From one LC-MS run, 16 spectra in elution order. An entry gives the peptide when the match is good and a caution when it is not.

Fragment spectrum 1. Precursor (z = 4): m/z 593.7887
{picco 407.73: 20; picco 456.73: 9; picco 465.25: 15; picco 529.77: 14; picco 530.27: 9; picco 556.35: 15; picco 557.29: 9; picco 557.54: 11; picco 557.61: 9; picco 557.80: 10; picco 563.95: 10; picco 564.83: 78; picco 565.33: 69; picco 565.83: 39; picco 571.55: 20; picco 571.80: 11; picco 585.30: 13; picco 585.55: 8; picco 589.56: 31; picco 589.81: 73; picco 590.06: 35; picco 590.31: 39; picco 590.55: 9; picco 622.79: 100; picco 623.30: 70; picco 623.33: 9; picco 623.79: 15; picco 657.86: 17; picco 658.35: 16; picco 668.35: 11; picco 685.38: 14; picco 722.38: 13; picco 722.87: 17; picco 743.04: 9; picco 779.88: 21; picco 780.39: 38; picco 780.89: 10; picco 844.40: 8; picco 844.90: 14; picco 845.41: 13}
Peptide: KRAAEEEDEADPKRQKTENGA
Reliability: 90%
Other candidates: n/a
Monoisotopic mass: 2371.1364 Da
Precursor mass error: -4.5 ppm
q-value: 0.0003
Protein's organism: Homo sapiens
Measured neutral mass: 2371.126 Da
Peak identities:
* 564.83 = y10++
* 657.86 = y12++ +AD
* 722.38 = y13++ +E
* 779.88 = y14++ +D
* 844.40 = y15++ +E
* 685.38 = b6
* 407.73 = b7++ +E
* 465.25 = b8++ +D
* 529.77 = b9++ +E
* 668.35 = b6-NH3
* 622.79 = b11++ or y11++
* 589.56 = precursor-H2O++++

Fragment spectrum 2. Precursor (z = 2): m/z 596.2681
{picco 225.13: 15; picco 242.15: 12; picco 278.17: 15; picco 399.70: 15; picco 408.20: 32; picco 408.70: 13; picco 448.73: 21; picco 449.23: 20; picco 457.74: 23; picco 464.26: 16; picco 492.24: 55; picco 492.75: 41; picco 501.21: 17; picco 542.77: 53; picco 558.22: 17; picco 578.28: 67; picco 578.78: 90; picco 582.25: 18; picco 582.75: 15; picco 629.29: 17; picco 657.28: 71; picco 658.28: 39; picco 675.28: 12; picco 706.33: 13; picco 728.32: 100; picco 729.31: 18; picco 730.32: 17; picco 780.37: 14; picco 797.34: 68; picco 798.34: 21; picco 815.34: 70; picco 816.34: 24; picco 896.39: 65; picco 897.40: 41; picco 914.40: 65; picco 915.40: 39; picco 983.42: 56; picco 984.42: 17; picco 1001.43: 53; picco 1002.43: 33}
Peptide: SHM[+15.9949]EGVASVSTA
Reliability: 99%
Other candidates: n/a
Monoisotopic mass: 1190.5238 Da
Precursor mass error: -1.8 ppm
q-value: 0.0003
Protein's organism: Homo sapiens
Measured neutral mass: 1190.522 Da
Peak identities:
* 278.17 = y3 +STA
* 464.26 = y5 +SV
* 225.13 = b2 +SH
* 501.21 = b4 +M[+15.9949]E
* 558.22 = b5 +G
* 657.28 = b6 +V
* 728.32 = b7 +A
* 815.34 = b8 +S
* 408.20 = b8++
* 914.40 = b9 +V
* 457.74 = b9++
* 1001.43 = b10 +S
* 797.34 = b8-H2O
* 896.39 = b9-H2O
* 983.42 = b10-H2O
* 629.29 = a6
* 658.28 = b6 M+1
* 729.31 = b7 M+1
* 798.34 = b8-H2O M+1
* 816.34 = b8 M+1
* 897.40 = b9-H2O M+1
* 915.40 = b9 M+1
* 984.42 = b10-H2O M+1
* 1002.43 = b10 M+1

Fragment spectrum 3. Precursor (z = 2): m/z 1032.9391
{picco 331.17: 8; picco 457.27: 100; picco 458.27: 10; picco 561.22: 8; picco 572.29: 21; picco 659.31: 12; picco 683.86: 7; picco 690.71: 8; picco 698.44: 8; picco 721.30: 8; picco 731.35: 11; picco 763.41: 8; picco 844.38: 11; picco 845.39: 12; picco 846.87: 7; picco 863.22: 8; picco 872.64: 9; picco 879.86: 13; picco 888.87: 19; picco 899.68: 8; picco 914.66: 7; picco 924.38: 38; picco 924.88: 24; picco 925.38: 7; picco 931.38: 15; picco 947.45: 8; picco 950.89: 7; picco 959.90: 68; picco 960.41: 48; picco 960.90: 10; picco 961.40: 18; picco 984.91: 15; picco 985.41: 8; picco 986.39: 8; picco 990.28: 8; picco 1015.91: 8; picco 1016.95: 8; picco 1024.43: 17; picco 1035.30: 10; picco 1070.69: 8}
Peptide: GFGGGSEENKEEGGASDPAAAQ
Reliability: 90%
Other candidates: n/a
Monoisotopic mass: 2063.8668 Da
Precursor mass error: -1.5 ppm
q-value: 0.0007
Protein's organism: Homo sapiens
Measured neutral mass: 2063.864 Da
Peak identities:
* 457.27 = y5
* 572.29 = y6 +D
* 659.31 = y7 +S
* 844.38 = y10 +GGA
* 845.39 = y17++
* 931.38 = y20++ +GGG
* 721.30 = b8
* 888.87 = b19++
* 924.38 = b20++ +A
* 959.90 = b21++ +A
* 458.27 = y5 M+1

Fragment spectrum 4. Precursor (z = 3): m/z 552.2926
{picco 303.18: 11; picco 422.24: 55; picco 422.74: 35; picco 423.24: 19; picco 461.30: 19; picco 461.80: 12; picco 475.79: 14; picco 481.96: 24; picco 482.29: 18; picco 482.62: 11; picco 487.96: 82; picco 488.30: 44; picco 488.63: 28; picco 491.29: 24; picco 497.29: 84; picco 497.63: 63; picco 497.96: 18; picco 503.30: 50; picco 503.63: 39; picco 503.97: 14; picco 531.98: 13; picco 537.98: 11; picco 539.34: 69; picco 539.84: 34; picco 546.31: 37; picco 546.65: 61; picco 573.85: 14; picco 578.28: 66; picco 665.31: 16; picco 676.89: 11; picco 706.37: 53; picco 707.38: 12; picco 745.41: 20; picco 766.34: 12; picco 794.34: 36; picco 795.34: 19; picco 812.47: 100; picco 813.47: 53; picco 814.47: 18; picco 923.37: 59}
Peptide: TGRLVIGDHKSTSHF
Reliability: 90%
Other candidates: n/a
Monoisotopic mass: 1653.8587 Da
Precursor mass error: -1.6 ppm
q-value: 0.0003
Protein's organism: Homo sapiens
Measured neutral mass: 1653.856 Da
Peak identities:
* 303.18 = y2 +HF
* 491.29 = y4 +TS
* 578.28 = y5 +S
* 706.37 = y6 +K
* 422.24 = y7++ +H
* 812.47 = b8
* 539.34 = b10++ +HK
* 676.89 = b13++ +STS
* 745.41 = b14++ +H
* 497.63 = b14+++
* 573.85 = b11-H2O++
* 546.65 = precursor-H2O+++
* 707.38 = y6 M+1
* 813.47 = b8 M+1

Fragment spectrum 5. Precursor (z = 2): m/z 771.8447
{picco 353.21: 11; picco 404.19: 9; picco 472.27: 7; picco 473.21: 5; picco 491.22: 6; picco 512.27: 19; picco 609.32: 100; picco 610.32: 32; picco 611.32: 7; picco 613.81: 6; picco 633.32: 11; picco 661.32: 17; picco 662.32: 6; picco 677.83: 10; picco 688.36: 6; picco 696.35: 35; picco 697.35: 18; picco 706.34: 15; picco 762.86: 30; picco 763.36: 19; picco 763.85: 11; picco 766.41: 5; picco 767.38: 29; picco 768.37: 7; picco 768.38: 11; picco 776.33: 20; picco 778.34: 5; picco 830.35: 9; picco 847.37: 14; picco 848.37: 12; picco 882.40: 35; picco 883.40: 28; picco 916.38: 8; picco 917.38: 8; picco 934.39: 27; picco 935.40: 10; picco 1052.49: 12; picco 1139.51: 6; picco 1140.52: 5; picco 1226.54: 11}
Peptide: MGQSSGLDASPPASTH
Reliability: 99%
Other candidates: n/a
Monoisotopic mass: 1541.6780 Da
Precursor mass error: -2.1 ppm
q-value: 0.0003
Protein's organism: Homo sapiens
Measured neutral mass: 1541.675 Da
Peak identities:
* 512.27 = y5
* 609.32 = y6 +P
* 696.35 = y7 +S
* 767.38 = y8 +A
* 882.40 = y9 +D
* 1052.49 = y11 +GL
* 1139.51 = y12 +S
* 1226.54 = y13 +S
* 613.81 = y13++
* 677.83 = y14++ +Q
* 706.34 = y15++ +G
* 404.19 = b4
* 491.22 = b5 +S
* 661.32 = b7 +GL
* 776.33 = b8 +D
* 847.37 = b9 +A
* 934.39 = b10 +S
* 830.35 = b9-NH3
* 916.38 = b10-H2O
* 917.38 = b10-NH3
* 633.32 = a7
* 762.86 = precursor-H2O++
* 610.32 = y6 M+1
* 662.32 = b7 M+1
* 697.35 = y7 M+1
* 768.37 = y8 M+1
* 935.40 = b10 M+1
* 1140.52 = y12 M+1

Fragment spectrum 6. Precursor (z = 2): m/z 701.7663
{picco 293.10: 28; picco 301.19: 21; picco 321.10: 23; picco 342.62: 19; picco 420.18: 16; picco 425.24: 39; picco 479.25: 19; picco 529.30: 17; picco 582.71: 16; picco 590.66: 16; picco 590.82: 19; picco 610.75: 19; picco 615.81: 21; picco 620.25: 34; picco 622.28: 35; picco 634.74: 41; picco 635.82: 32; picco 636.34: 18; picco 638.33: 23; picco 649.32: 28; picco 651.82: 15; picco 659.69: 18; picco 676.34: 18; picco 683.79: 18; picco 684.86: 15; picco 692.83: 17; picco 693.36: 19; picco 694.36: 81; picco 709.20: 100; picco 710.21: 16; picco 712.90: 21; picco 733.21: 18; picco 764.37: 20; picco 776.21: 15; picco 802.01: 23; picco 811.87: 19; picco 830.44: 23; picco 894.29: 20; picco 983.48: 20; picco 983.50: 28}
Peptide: unknown
Measured neutral mass: 1401.518 Da

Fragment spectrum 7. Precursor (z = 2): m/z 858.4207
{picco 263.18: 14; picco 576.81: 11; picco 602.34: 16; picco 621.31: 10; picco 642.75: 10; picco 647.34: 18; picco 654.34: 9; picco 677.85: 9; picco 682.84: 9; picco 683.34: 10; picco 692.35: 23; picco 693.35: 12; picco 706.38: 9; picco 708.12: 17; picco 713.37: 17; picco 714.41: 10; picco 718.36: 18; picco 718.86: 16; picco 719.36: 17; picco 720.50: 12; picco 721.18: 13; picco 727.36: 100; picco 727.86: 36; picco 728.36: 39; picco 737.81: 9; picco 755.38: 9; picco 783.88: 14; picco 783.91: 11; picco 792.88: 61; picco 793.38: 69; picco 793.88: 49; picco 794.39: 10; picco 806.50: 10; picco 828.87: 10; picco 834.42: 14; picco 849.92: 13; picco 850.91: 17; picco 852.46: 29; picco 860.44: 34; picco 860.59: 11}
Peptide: AVKSSEHINEGETAML
Reliability: 90%
Other candidates: n/a
Monoisotopic mass: 1714.8196 Da
Precursor mass error: +4.2 ppm
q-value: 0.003
Protein's organism: Homo sapiens
Measured neutral mass: 1714.827 Da
Peak identities:
* 263.18 = y2 +ML
* 621.31 = y6
* 602.34 = b6
* 852.46 = b8 +HI
* 727.36 = b14++
* 792.88 = b15++ +M
* 834.42 = b8-H2O

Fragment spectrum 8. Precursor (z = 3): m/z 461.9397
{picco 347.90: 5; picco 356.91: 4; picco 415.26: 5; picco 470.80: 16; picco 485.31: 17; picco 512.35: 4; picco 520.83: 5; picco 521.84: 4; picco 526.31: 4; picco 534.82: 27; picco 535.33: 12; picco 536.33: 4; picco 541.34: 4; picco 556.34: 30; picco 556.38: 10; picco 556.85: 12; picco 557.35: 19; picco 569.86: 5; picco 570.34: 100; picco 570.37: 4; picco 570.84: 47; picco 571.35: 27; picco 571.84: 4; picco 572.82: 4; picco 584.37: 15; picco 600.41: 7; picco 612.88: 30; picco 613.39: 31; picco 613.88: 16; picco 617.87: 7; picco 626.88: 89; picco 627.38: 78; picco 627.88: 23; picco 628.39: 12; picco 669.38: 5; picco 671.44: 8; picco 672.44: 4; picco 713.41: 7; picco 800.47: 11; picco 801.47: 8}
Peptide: IRASGVEARQALL
Reliability: 99%
Other candidates: n/a
Monoisotopic mass: 1382.7994 Da
Precursor mass error: -1.5 ppm
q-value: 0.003
Protein's organism: Homo sapiens
Measured neutral mass: 1382.797 Da
Peak identities:
* 600.41 = y5
* 671.44 = y6 +A
* 800.47 = y7 +E
* 485.31 = b5
* 584.37 = b6 +V
* 713.41 = b7 +E
* 470.80 = b9++ +AR
* 534.82 = b10++ +Q
* 570.34 = b11++ +A
* 626.88 = b12++ +L
* 672.44 = y6 M+1

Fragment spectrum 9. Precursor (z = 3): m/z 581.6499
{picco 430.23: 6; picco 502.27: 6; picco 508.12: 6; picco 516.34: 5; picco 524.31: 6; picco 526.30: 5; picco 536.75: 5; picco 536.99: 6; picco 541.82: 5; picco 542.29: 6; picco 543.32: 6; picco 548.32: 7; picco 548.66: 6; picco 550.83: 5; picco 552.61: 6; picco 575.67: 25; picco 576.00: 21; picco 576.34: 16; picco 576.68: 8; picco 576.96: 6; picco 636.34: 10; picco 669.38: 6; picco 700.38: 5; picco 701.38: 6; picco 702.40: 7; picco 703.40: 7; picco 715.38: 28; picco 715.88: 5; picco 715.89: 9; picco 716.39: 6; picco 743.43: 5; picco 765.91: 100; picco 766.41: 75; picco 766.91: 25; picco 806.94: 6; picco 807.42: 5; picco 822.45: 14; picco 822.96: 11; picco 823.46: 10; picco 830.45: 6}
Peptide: VLTGDRISAQDAKQAGL
Reliability: 90%
Other candidates: n/a
Monoisotopic mass: 1741.9323 Da
Precursor mass error: -2.5 ppm
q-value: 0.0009
Protein's organism: Homo sapiens
Measured neutral mass: 1741.928 Da
Peak identities:
* 516.34 = y5
* 702.40 = y7 +DA
* 830.45 = y8 +Q
* 715.38 = y14++
* 765.91 = y15++ +T
* 822.45 = y16++ +L
* 575.67 = precursor-H2O+++

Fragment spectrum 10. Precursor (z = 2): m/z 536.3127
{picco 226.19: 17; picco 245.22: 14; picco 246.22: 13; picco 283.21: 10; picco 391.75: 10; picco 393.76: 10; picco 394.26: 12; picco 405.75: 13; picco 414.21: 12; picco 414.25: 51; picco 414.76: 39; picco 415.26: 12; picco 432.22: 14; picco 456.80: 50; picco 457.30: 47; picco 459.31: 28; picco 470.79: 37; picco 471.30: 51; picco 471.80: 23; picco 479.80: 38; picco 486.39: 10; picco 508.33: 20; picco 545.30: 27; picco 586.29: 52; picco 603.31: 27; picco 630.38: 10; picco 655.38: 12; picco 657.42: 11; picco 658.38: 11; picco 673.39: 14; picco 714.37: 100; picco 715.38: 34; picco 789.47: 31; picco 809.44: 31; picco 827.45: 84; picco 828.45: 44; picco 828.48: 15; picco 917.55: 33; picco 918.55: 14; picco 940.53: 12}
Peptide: GPKGMDKILL
Reliability: 99%
Other candidates: n/a
Monoisotopic mass: 1070.6158 Da
Precursor mass error: -4.6 ppm
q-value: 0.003
Protein's organism: Homo sapiens
Measured neutral mass: 1070.611 Da
Peak identities:
* 245.22 = y2 +LL
* 486.39 = y4 +KI
* 789.47 = y7 +GMD
* 917.55 = y8 +K
* 459.31 = y8++
* 283.21 = b3 +GPK
* 471.30 = b5 +GM
* 586.29 = b6 +D
* 714.37 = b7 +K
* 827.45 = b8 +I
* 414.25 = b8++
* 940.53 = b9 +L
* 470.79 = b9++
* 809.44 = b8-H2O
* 715.38 = b7 M+1
* 828.45 = b8 M+1
* 918.55 = y8 M+1

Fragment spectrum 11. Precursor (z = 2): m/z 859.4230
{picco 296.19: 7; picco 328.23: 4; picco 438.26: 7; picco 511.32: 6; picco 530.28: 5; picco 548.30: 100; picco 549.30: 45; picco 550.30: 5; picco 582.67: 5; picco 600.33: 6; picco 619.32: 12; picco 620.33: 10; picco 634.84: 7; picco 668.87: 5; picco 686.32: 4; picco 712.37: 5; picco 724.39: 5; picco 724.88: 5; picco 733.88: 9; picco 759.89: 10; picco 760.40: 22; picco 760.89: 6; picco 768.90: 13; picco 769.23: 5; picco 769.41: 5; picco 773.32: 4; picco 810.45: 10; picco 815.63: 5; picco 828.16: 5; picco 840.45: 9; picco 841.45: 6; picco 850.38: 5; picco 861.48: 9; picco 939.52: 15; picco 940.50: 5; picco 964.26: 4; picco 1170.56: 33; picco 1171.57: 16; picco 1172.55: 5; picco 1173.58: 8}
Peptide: KVPADTEVVC[+57.0215]APPTAY
Reliability: 90%
Other candidates: n/a
Monoisotopic mass: 1716.8393 Da
Precursor mass error: -4.6 ppm
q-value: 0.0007
Protein's organism: Homo sapiens
Measured neutral mass: 1716.831 Da
Peak identities:
* 548.30 = y5
* 619.32 = y6 +A
* 511.32 = b5
* 840.45 = b8 +TEV
* 939.52 = b9 +V
* 1170.56 = b11 +C[+57.0215]A
* 768.90 = b15++
* 530.28 = y5-H2O
* 724.39 = b7-NH3
* 759.89 = b15-H2O++
* 850.38 = precursor-H2O++
* 549.30 = y5 M+1
* 841.45 = b8 M+1
* 940.50 = b9 M+1
* 1171.57 = b11 M+1

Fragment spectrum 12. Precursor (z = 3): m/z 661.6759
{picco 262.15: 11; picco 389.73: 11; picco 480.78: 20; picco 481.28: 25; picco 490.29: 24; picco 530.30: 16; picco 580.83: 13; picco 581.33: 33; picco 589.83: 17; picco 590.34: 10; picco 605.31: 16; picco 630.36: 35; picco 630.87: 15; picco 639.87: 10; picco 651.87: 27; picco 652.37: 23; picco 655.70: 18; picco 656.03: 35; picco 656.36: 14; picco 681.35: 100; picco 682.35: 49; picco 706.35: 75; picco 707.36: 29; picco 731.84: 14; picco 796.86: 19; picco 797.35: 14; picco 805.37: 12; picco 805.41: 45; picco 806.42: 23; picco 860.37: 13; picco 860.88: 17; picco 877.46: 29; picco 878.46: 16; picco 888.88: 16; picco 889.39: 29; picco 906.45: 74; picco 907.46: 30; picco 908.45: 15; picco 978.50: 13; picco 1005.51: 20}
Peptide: FHGEPIPVTVTVTNNTEK
Reliability: 90%
Other candidates: n/a
Monoisotopic mass: 1982.0109 Da
Precursor mass error: -2.5 ppm
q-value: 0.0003
Protein's organism: Homo sapiens
Measured neutral mass: 1982.006 Da
Peak identities:
* 605.31 = y5
* 706.35 = y6 +T
* 805.41 = y7 +V
* 906.45 = y8 +T
* 1005.51 = y9 +V
* 651.87 = y12++ +PVT
* 681.35 = b6
* 389.73 = b7++ +P
* 877.46 = b8 +V
* 978.50 = b9 +T
* 589.83 = b11++ +VT
* 889.39 = y8-NH3
* 480.78 = b9-H2O++
* 530.30 = b10-H2O++
* 580.83 = b11-H2O++
* 630.36 = b12-H2O++
* 656.03 = precursor-H2O+++
* 682.35 = b6 M+1
* 707.36 = y6 M+1
* 806.42 = y7 M+1
* 878.46 = b8 M+1
* 907.46 = y8 M+1

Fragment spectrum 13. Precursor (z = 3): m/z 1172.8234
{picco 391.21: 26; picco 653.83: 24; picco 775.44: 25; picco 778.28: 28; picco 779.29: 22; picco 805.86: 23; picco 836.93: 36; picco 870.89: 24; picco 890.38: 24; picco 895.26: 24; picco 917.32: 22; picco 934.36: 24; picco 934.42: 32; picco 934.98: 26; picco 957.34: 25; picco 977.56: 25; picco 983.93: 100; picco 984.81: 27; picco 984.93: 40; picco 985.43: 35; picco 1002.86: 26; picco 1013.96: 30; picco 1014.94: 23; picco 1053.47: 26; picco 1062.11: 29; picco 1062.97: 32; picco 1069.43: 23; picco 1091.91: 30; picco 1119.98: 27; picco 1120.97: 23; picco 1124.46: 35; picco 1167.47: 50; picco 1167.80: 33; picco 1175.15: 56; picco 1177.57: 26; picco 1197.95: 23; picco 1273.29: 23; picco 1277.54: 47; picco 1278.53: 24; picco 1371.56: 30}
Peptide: SEAREDMAALEKDYEEVGVDSVEGEGEEEGEE
Reliability: 90%
Other candidates: n/a
Monoisotopic mass: 3515.4530 Da
Precursor mass error: -1.3 ppm
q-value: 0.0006
Measured neutral mass: 3515.448 Da
Peak identities:
* 778.28 = y7
* 890.38 = b8
* 805.86 = b14++
* 934.42 = b16++ +EE
* 983.93 = b17++ +V
* 1119.98 = b20++ +GVD
* 1277.54 = b23++ +SVE
* 870.89 = b24+++ +G
* 1053.47 = b19-NH3++ or b19-H2O++
* 1062.11 = b19++ or b29+++

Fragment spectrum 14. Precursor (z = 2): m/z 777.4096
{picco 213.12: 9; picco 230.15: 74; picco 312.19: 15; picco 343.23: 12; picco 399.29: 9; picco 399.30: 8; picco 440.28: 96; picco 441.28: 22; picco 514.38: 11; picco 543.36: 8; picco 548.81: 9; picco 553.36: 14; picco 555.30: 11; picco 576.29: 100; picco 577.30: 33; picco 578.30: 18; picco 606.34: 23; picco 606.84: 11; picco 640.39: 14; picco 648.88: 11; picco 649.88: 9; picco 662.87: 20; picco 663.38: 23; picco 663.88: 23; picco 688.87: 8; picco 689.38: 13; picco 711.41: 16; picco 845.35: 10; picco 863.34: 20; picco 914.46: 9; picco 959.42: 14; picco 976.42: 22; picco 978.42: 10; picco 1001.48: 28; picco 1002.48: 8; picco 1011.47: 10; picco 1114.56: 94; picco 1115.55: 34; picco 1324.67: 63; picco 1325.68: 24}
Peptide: LEGEESRISLPLPN
Reliability: 90%
Other candidates: n/a
Monoisotopic mass: 1552.8097 Da
Precursor mass error: -3.2 ppm
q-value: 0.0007
Protein's organism: Homo sapiens
Measured neutral mass: 1552.805 Da
Peak identities:
* 230.15 = y2 +PN
* 343.23 = y3 +L
* 440.28 = y4 +P
* 553.36 = y5 +L
* 640.39 = y6 +S
* 914.46 = b8
* 1001.48 = b9 +S
* 1114.56 = b10 +L
* 606.34 = b11++ +P
* 1324.67 = b12 +L
* 662.87 = b12++
* 711.41 = b13++ +P
* 213.12 = y2-NH3
* 441.28 = y4 M+1
* 1002.48 = b9 M+1
* 1115.55 = b10 M+1
* 1325.68 = b12 M+1

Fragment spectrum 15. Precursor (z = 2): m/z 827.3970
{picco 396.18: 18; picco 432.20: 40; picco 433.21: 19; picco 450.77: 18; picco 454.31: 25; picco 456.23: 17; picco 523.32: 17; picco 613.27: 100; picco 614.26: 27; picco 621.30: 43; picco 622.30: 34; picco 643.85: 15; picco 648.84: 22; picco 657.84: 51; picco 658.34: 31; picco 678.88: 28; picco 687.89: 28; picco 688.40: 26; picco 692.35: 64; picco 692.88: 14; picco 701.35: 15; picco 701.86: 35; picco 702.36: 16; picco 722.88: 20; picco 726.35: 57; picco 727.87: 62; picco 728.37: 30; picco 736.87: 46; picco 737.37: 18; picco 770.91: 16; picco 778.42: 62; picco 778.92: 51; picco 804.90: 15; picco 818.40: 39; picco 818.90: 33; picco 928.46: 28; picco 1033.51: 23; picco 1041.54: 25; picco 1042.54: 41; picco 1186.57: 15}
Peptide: SPLRS[+79.9663]PPLIGSESAY
Reliability: 90%
Other candidates: S[+79.9663]PLRSPPLIGSESAY, 5%
These differ only in where the modification sits.
Monoisotopic mass: 1652.7811 Da
Precursor mass error: -1.0 ppm
Protein's organism: Homo sapiens
Measured neutral mass: 1652.779 Da
Peak identities (first sequence):
* 613.27 = y6
* 726.35 = y7 +I
* 1033.51 = y10 +PPL
* 678.88 = y12++ +RS[+79.9663]
* 454.31 = b4
* 621.30 = b5 +S[+79.9663]
* 928.46 = b8 +PPL
* 1041.54 = b9 +I
* 657.84 = b12++ +GSE
* 736.87 = b14++ +SA
* 523.32 = b5-H3PO4
* 701.35 = b6-NH3
* 687.89 = b14-H3PO4++
* 778.42 = precursor-H3PO4++
* 818.40 = precursor-H2O++
* 614.26 = y6 M+1

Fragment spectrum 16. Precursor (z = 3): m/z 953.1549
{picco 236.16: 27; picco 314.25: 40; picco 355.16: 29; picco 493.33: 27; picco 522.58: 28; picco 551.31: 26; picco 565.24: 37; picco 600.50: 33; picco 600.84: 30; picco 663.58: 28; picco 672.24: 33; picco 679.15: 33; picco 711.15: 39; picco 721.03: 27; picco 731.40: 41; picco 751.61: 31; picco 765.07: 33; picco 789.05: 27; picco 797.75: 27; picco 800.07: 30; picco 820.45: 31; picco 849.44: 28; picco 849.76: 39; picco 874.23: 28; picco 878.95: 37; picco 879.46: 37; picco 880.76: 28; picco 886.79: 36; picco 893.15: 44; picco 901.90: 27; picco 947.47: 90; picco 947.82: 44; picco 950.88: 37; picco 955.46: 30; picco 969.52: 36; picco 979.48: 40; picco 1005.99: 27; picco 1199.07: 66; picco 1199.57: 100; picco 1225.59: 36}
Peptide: SILFPNGVKIC[+57.0215]PDESVAEAVANHVKY
Reliability: 90%
Other candidates: n/a
Monoisotopic mass: 2856.4480 Da
Precursor mass error: -1.8 ppm
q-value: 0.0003
Protein's organism: Homo sapiens
Measured neutral mass: 2856.443 Da
Peak identities:
* 731.40 = y6
* 551.31 = y10++
* 600.84 = y11++ +V
* 1199.57 = y22++
* 800.07 = y22+++
* 886.79 = y24+++ +LF
* 314.25 = b3 +SIL
* 672.24 = b6 +FPN
* 878.95 = b16++
* 979.48 = b18++ +AE
* 1225.59 = b23++
* 893.15 = b25+++ +VK
* 1005.99 = b19-NH3++ or b19-H2O++
* 947.47 = precursor-H2O+++

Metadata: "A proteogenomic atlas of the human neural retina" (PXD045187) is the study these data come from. organism=Homo sapiens. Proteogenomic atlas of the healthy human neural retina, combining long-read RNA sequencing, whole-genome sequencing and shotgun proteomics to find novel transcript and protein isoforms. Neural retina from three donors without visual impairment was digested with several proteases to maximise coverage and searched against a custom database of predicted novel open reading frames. Experimental condition: material: neural retina; clinical group: healthy (no visual impairment). Proteins were subjected to digestion with chymotrypsin. The instrument was timsTOF Pro 2. MS2 resolution: low (0.5 m/z tolerance).